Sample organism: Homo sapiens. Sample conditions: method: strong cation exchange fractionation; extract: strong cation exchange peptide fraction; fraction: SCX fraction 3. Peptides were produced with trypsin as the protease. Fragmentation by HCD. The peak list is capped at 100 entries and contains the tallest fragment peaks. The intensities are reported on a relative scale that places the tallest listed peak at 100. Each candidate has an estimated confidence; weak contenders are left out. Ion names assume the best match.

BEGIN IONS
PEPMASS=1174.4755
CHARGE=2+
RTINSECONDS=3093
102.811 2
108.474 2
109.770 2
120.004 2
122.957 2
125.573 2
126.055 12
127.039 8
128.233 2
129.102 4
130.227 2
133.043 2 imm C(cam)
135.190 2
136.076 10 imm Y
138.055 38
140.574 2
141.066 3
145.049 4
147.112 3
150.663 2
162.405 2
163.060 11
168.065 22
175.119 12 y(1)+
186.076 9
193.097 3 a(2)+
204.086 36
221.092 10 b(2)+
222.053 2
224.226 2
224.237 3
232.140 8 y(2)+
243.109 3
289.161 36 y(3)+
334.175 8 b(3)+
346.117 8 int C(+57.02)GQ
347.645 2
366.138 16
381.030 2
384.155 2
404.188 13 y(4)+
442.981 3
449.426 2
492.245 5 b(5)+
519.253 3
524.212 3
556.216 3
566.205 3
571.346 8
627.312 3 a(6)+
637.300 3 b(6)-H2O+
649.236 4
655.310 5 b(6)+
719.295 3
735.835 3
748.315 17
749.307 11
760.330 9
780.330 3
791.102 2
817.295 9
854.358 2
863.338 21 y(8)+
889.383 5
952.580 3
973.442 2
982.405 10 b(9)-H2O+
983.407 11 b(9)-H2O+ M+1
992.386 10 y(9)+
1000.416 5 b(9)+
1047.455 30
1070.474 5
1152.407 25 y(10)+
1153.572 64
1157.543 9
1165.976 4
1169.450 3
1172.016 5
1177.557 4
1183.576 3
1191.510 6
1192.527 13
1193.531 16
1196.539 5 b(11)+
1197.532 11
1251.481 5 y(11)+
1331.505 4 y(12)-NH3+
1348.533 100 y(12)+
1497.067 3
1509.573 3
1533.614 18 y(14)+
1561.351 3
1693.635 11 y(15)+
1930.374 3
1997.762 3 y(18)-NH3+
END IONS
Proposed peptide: GYIGTYC(+57.02)GQPVC(+57.02)ENGC(+57.02)QN(+0.98)GGR - 95%
Modified residues: carbamidomethylation on C7, carbamidomethylation on C12, carbamidomethylation on C16 and deamidation on N18
Chemical formula: C94H142N30O35S3
Theoretical neutral mass: 2346.9416 Da
Share of listed intensity explained: 42%
Observed mass: 2346.936 Da